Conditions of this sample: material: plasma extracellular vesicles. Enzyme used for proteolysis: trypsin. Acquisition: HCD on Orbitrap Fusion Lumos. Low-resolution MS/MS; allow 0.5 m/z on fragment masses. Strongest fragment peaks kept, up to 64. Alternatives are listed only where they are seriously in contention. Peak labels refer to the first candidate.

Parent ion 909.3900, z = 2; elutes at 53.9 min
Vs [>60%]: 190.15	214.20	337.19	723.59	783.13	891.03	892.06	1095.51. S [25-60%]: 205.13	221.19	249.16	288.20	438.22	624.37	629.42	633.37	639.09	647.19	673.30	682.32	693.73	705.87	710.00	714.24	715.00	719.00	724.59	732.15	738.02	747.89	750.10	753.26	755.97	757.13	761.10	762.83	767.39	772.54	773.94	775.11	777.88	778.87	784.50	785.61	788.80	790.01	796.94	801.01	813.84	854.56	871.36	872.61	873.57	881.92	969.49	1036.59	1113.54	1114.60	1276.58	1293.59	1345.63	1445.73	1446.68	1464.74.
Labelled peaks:
- y2, 190.15
- a2, 214.20
- y3, 337.19
- y4, 438.22
- b5-H2O, 629.42
- b6-NH3, 767.39
- b6, 784.50
- b6 isotope, 785.61
- b7, 871.36
- b11, 1293.59
Proposed sequence: QLNYQHSDGSYSTFGN (confidence 0.99)
Calculated mass: 1816.7653 Da; Intensity explained: 19%; Bond coverage: 6 of 15; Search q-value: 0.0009; Termini: one end was not made by the enzyme